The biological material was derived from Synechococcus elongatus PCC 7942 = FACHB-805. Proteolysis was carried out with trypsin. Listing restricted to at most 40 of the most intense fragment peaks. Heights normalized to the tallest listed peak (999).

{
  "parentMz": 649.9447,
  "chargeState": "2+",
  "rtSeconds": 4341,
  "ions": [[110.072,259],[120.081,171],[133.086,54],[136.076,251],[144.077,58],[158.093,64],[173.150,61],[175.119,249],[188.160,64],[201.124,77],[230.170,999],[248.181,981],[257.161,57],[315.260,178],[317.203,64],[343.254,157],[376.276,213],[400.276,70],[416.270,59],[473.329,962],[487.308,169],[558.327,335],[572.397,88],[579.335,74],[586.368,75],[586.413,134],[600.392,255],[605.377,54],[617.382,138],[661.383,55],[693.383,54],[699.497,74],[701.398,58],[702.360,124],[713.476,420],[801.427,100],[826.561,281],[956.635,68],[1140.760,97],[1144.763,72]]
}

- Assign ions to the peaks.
  376.28 y1, 473.33 y2, 586.41 y3, 699.50 y4, 956.64 y7, 343.25 b1, 400.28 b2, 487.31 b3, 600.39 b4, 713.48 b5, 826.56 b6, 315.26 a1, 572.40 a4, 230.17 intact tag

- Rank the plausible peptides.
  [+229.1629]-IGSLLLPK[+229.1629]
ID confidence: high

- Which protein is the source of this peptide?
  Tic22-like (Synpcc7942_1862, Q31M27), residues 102 to 109; number of other genes with the same peptide: 1.

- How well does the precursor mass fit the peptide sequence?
  Error in ppm: +0.7 (calculated m/z 649.9442).

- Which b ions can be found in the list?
  b1, b2, b3, b4, b5 and b6.